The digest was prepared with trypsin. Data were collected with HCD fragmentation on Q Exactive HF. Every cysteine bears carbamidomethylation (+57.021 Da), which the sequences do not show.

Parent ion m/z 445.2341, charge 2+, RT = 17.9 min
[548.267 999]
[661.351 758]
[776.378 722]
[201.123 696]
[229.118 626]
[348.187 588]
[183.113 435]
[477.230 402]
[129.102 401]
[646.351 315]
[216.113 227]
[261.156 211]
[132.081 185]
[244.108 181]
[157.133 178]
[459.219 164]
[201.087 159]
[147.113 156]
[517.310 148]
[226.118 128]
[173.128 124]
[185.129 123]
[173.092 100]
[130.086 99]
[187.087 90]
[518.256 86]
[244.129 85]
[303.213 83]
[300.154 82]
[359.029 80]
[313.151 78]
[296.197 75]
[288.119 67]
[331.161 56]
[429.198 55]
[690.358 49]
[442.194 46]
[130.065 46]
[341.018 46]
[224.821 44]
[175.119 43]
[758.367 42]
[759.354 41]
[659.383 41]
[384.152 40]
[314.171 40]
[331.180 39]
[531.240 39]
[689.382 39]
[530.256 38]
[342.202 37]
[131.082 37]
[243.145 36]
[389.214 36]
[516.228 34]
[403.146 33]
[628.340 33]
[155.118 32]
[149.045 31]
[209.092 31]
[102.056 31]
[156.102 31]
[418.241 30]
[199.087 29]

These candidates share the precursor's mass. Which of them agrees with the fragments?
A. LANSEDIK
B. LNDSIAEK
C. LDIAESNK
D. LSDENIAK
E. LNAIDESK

C
How many b and y ions match? 3 for A, 2 for B, 10 for C, 3 for D and 2 for E.

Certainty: very high
Peak labels:
102.056,imm E
129.102,y1-H2O
130.086,y1-NH3
147.113,y1
157.133,int. IA-CO
173.092,int. AE-CO
185.129,int. IA
201.087,int. AE
201.123,a2
229.118,b2
243.145,y2-H2O
244.129,y2-NH3
261.156,y2
288.119,int. AES
300.154,int. DIA
314.171,int. IAE
331.161,y3-NH3
331.180,y6 2+
342.202,b3
348.187,y3
429.198,int. DIAE
459.219,y4-H2O
477.230,y4
530.256,y5-H2O
531.240,y5-NH3
548.267,y5
661.351,y6
758.367,y7-H2O
759.354,y7-NH3
776.378,y7